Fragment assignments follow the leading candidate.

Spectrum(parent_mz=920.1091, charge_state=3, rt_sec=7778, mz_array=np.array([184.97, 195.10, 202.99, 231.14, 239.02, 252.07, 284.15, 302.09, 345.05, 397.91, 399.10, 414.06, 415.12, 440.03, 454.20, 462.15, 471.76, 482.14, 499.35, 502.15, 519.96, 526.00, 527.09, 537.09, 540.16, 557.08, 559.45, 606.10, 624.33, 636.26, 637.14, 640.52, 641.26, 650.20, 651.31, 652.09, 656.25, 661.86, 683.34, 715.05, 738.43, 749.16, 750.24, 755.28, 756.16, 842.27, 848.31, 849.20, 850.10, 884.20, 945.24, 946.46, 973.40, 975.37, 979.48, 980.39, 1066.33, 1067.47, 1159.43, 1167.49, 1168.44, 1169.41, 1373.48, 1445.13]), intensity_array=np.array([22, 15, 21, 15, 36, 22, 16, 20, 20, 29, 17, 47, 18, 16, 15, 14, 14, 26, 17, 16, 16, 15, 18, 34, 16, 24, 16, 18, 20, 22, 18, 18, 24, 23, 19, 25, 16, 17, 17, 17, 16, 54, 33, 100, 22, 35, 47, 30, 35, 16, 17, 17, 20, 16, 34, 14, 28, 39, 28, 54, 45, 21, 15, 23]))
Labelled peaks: 537.09 [y4+], 650.20 [y5+], 749.16 [y6+], 848.31 [y7+], 979.48 [y8+], 1066.33 [y9+], 1167.49 [y10+], 414.06 [b3+], 527.09 [b4+], 755.28 [b6+], 842.27 [b7+], 973.40 [b8+], 1159.43 [b10+], 415.12 [b3+ isotope], 750.24 [y6+ isotope], 756.16 [b6+ isotope], 849.20 [y7+ isotope], 980.39 [y8+ isotope], 1168.44 [y10+ isotope]
Candidates, best first:
1. RQEIIDSMGENNGFTSMVVLC[Carbamidomethyl]TTR [99%]
Modified residues: carbamidomethylation on C21; Elemental formula: C113H188N34O40S3; Precursor mass error: +6.2 ppm; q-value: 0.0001; Protein: Putative major head protein (ORF122, F1D1E5); Neutral mass: 2757.305 Da

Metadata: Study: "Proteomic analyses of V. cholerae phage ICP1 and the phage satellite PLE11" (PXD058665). The study covers Vibrio cholerae O1 biovar El Tor str. N16961 and Vibrio phage ICP1_2006_E. Recorded for this sample: strain: ICP1_2006_Dha_E deltaCRISPR deltacas2-3; material: purified ICP1 virions; genotype: PLE-negative host; treatment: infection with ICP1_2006_Dha_E deltaCRISPR deltacas2-3 at MOI 2.5. The protease used was trypsin. Mass spectrometer: Orbitrap Fusion Lumos. Fragmentation method: HCD. Expect fragment mass errors of up to 0.5 m/z.